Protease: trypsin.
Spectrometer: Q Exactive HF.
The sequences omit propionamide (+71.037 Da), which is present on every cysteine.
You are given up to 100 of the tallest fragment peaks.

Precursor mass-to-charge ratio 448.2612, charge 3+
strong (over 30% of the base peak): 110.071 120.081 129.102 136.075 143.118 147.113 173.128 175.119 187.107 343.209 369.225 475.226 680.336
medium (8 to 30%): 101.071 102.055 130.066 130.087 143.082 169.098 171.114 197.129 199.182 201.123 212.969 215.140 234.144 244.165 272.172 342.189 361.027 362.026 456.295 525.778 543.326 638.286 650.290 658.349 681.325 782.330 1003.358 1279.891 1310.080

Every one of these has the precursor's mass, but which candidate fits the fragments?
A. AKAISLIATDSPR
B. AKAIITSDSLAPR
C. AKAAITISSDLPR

Final answer: B, AKAIITSDSLAPR.

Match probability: 0.98
Marked peaks: 175.119 = y1 +R, 272.172 = y2 +P, 343.209 = y3 +A, 456.295 = y4 +L, 543.326 = y5 +S, 658.349 = y6 +D